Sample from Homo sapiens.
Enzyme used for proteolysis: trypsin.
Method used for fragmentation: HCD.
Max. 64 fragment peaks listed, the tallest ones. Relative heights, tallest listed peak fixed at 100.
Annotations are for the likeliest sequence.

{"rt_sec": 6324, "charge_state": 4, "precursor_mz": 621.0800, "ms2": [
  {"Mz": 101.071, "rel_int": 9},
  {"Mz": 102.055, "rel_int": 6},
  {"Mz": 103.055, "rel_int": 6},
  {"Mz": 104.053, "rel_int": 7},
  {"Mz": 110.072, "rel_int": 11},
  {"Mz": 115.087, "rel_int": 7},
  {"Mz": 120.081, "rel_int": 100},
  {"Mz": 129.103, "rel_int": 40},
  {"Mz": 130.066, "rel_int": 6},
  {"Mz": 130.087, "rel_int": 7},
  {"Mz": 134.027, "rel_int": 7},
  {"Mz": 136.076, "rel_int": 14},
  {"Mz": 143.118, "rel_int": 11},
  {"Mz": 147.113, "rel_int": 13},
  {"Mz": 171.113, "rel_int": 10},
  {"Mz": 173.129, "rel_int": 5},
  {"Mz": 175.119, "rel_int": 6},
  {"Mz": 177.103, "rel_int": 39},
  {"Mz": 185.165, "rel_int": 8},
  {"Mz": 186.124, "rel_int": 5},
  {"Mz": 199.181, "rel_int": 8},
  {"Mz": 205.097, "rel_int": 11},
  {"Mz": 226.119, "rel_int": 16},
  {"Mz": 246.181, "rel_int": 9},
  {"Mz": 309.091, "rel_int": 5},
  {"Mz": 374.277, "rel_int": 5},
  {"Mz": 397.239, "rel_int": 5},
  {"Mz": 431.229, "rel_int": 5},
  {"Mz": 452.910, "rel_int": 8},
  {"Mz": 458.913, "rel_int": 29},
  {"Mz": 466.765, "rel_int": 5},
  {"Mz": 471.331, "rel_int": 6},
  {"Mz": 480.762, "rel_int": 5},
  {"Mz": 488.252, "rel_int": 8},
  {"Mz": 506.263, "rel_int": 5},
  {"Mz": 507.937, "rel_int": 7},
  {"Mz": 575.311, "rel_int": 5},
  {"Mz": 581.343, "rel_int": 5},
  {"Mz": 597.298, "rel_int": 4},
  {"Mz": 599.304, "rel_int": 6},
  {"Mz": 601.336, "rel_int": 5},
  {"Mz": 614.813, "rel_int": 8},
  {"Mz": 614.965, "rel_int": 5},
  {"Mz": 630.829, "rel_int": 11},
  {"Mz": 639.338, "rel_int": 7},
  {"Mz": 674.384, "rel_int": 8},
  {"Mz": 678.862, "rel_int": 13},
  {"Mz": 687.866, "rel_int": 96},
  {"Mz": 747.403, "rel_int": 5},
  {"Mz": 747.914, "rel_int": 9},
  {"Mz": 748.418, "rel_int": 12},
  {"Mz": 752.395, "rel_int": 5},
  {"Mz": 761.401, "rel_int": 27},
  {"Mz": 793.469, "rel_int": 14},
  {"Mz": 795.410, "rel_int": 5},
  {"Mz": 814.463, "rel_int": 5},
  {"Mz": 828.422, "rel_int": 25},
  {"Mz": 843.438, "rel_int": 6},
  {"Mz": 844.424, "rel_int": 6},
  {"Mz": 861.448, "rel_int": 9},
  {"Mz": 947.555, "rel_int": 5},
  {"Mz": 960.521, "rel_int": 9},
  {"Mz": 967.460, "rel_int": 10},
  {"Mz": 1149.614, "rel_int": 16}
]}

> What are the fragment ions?
y1 = 147.113, y2 = 246.181, y3 = 374.277, y9 = 947.555, y11 = 1149.614, y11^2+ = 575.311, y12^2+ = 639.338, y13^2+ = 687.866, y13^3+ = 458.913, y14^2+ = 761.401, y14^3+ = 507.937, b2 = 171.113, b5 = 506.263, b7 = 747.403, b8 = 861.448, b9 = 960.521, y1-H2O = 129.103, y1-NH3 = 130.087, y12-NH3^2+ = 630.829, y13-H2O^2+ = 678.862, y14-H2O^2+ = 752.395, b5-H2O = 488.252, b6-H2O = 601.336, b8-H2O = 843.438, b8-NH3 = 844.424, a2 = 143.118, int(PQ) = 226.119, imm Q = 101.071, imm F = 120.081

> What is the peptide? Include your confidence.
IGSFTIQNVFPQSDGDSSKVKVK, 99%

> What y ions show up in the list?
y1, y2, y3, y9, y11, y12, y13 and y14.

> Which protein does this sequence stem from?
Heat shock 70 kDa protein 4L (HSPA4L, O95757), residues 459 to 481.

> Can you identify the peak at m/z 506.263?
m/z: 506.263 | Ion: b5 | Description: the first 5 residues (IGSFT), charge 1+

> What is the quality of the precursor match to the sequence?
Expected m/z 621.0801; deviation -0.1 ppm.